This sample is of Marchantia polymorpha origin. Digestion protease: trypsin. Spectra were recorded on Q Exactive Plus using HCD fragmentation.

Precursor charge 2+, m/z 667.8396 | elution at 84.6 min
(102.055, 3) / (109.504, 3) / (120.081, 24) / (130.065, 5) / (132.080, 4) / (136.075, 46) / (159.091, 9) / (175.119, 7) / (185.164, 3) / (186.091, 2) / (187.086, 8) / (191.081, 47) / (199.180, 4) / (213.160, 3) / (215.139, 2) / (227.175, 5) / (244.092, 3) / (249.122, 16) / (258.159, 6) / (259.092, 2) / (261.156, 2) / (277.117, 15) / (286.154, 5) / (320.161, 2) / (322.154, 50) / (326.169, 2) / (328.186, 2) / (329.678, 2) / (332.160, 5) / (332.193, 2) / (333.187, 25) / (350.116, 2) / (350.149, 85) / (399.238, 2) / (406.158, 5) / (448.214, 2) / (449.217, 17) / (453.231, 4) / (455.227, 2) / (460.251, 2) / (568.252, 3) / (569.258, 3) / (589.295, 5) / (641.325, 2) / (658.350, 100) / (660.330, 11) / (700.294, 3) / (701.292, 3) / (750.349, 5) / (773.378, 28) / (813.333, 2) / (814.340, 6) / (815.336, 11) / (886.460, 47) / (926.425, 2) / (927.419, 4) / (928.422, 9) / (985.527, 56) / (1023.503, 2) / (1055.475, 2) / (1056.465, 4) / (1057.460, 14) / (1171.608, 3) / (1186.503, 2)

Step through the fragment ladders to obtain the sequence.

A neutral mass of 1333.665 Da follows from the precursor at m/z 667.8396 with charge 2+.

y ions, from the C-terminus, starting at water plus a proton (19.018):
y1 175.119: +156.101 = R
y3 333.187: +158.068 = a gap consistent with A + S, or G + T
y4 448.214: +115.027 = D
y6 658.350: +210.136 = a gap consistent with L/I + P
y7 773.378: +115.028 = D
y8 886.460: +113.082 = L/I
y9 985.527: +99.067 = V
y10 1171.608: +186.081 = W
From the last y ion to the intact peptide (MH+): 163.06 = Y

b-ion series, N-terminus onward, starting at 1.007 (a proton):
b2 350.149: +349.142 = a gap consistent with W + Y
b3 449.217: +99.068 = V

Together the steps give YWVLD[210.136]D[158.068]R, with each open stretch written as its mass. Mass does not tell L from I, so L stands for either.

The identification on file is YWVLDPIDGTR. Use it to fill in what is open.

210.136 Da is PI, whose residues add up to 210.137.
158.068 Da is GT, whose residues add up to 158.069.
The peptide's calculated mass is 1333.667 Da.

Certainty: very strong
Peak labels:
136.075  immonium Y
159.091  immonium W
175.119  y1
185.164  int VL-CO
213.160  int VL
258.159  int WV-CO
286.154  int WV
322.154  a2
326.169  int LDP
328.186  int VLD
329.678  y6++
333.187  y3
350.149  b2
399.238  int WVL
448.214  y4
449.217  b3
641.325  y6-NH3
658.350  y6
773.378  y7
886.460  y8
985.527  y9
1171.608  y10
Another precursor seems to contribute: LLYEC[+57.0215]APMSYLAEQAGGK [z=3] - b2 227.175, y3 261.156, y4 332.193, y5 460.251, y6 589.295, y7 660.330, b6 750.349, y10 1023.503